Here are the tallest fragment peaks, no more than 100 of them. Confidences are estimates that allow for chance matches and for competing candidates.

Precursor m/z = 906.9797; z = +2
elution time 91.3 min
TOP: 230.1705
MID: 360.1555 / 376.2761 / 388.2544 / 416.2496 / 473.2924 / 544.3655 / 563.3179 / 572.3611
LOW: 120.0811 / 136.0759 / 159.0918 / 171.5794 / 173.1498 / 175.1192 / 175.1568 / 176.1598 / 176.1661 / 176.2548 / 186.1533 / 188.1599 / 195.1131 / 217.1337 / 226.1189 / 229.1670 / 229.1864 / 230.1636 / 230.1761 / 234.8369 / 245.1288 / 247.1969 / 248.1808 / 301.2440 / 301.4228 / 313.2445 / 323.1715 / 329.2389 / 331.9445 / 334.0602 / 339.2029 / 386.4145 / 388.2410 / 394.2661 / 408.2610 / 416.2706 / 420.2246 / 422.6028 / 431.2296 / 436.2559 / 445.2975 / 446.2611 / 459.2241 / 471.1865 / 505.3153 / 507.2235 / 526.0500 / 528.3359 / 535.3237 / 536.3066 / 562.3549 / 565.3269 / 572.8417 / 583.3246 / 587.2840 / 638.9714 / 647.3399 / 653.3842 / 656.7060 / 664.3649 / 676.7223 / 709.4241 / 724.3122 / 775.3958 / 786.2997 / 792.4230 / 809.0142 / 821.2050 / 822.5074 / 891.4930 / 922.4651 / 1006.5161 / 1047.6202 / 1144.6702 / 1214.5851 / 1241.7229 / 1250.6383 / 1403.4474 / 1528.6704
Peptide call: [+229.1629]-WFPFDVQQC[+57.0215]K[+229.1629]
Estimated probability: 0.99
Molecular formula: C80[13C]8H127N17[15N]2O20S | Calculated mass: 1811.9435 Da | Precursor mass error: +0.8 ppm | Intensity explained: 53% | Bonds covered: 8 of 9 | Protein: Neuronal acetylcholine receptor subunit alpha-7 (Chrna7, P49582) | Protein positions: 156-165 | Neutral mass: 1811.945 Da | Residues whose order the peaks leave open: P3-F4
Ion assignments: 230.1705: intact tag | 416.2496: b1 | 376.2761: y1 | 388.2544: a1 | 563.3179: b2 | 360.1555: int(PFD) | 536.3066: y2 | 922.4651: b5 | 535.3237: a2 | 120.0811: imm F | 664.3649: y3 | 891.4930: y5 | 1250.6383: y8 | 792.4230: y4 | 159.0918: imm W | 459.2241: int(PFDV) | 507.2235: int(FPFD) | 587.2840: int(PFDVQ) | 1006.5161: y6 | 775.3958: y4-NH3 | 647.3399: y3-NH3
Likely co-fragmented peptide: [+229.1629]-VSGVPPPQIFWK[+229.1629], charge 2, m/z 907.04; its peaks: 416.2706: b2 | 473.2924: b3 | 562.3549: y2 | 572.3611: b4 | 709.4241: y3 | 822.5074: y4 | 1047.6202: y6 | 1144.6702: y7 | 1241.7229: y8

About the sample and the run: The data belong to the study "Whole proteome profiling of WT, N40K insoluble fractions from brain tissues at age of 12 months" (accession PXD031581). Material from Mus musculus was analysed. Sample details: run type: fraction series; material: hippocampus; time: 12 months of age; extract: RIPA-insoluble fraction (8 M urea, 2% SDS); tmt mix: wild type and N40K transgenic; fraction: 35. Protease used: trypsin. For these measurements the instrument was Q Exactive HF and fragmentation was done by HCD.